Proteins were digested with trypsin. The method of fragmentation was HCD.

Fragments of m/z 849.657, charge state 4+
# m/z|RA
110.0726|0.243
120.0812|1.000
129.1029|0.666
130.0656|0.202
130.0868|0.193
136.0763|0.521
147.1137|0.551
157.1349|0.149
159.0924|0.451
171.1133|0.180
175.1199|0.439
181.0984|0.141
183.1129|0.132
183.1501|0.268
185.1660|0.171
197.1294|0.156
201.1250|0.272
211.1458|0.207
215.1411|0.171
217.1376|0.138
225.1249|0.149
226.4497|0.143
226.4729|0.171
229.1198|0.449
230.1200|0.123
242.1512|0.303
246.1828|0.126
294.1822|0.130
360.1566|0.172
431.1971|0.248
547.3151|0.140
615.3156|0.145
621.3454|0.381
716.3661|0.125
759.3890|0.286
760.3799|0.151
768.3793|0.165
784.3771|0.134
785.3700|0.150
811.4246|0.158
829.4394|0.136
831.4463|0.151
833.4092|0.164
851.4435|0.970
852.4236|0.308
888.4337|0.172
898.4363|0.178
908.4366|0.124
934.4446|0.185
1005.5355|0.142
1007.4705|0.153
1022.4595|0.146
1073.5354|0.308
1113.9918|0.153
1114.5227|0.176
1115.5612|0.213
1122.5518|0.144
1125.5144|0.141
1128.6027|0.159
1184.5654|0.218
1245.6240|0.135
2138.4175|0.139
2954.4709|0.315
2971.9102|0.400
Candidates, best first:
#1 LQMIETIVELDDEAMEGYLEGKEPDEATVK (prob. 90%)
PTMs: none
Calculated mass: 3394.6048 Da
Matched peaks:
y1	147.1137
y2	246.1828
y5	547.3151
y7	759.3890
y8	888.4337
y10	1073.5354
y14^2	768.3793
y16^2	898.4363
b2	242.1512
b5	615.3156
b6	716.3661
b7	829.4394
y1-H2O	129.1029
y1-NH3	130.0868
y4-NH3^2	201.1250
y11-H2O	1184.5654
b2-NH3	225.1249
b7-H2O	811.4246
Imm-Y	136.0763